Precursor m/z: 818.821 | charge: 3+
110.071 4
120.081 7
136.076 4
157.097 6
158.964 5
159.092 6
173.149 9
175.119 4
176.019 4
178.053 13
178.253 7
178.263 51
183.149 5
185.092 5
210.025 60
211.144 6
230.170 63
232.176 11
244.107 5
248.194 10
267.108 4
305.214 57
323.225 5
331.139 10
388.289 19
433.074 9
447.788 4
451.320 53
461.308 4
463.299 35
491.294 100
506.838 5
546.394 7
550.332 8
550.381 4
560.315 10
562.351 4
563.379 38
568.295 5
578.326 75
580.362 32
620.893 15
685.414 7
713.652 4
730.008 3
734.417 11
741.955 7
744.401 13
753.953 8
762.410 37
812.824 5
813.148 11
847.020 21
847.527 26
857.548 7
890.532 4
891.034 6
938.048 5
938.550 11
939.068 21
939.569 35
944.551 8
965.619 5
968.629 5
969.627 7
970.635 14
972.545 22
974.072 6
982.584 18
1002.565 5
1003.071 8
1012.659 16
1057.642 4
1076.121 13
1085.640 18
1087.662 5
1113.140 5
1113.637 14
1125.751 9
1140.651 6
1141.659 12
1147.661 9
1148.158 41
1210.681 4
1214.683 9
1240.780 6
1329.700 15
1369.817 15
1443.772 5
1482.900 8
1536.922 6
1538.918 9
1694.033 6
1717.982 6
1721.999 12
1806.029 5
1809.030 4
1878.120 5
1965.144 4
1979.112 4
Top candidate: [TMTpro]-WSPSPLIEDLK[TMTpro]EK[TMTpro] - 0.99
Molecular formula: C95[13C]21H187N19[15N]6O31
Theoretical neutral mass: 2453.4351 Da
Measured neutral mass: 2453.441 Da
What each peak is: internal SP-CO 157.097, imm(W) 159.092, internal PL-CO 183.149, internal SP 185.092, internal PL 211.144, tag ion 305.214, y1 451.320, a1 463.299, b1 491.294, y3 2+ 506.838, internal LK[TMTpro] 546.394, a2 550.332, b2-H2O 560.315, y2-H2O 562.351, y4 2+ 563.379, internal PLIED 568.295, b2 578.326, y2 580.362, y5 2+ 620.893, y6 2+ 685.414, a4 734.417, y7 2+ 741.955, b4-H2O 744.401, b4 762.410, precursor-H2O 3+ 812.824, precursor-NH3 3+ 813.148, y9 2+ 847.020, y9 2+ isotope 847.527, y10 2+ 890.532, y10 2+ isotope 891.034, b11 2+ 938.048, y11 2+ 939.068, y11 2+ isotope 939.569, a6 944.551, b6 972.545, y12-NH3 2+ 974.072, y12 2+ 982.584, b12 2+ 1002.565, b12 2+ isotope 1003.071, y3 1012.659, a7 1057.642, b7 1085.640, y4 1125.751, b8 1214.683, y5 1240.780, b9 1329.700, y6 1369.817, y7 1482.900

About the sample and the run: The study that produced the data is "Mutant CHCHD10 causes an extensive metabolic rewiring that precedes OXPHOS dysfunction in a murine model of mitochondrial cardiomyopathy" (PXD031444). The specimen is from Mus musculus. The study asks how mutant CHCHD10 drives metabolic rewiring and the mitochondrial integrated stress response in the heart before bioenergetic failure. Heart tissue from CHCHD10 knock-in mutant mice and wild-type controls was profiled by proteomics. Sample conditions: material: heart. Proteolysis was carried out with trypsin. Peptides were fragmented with HCD and the spectra were recorded on Orbitrap Fusion Lumos.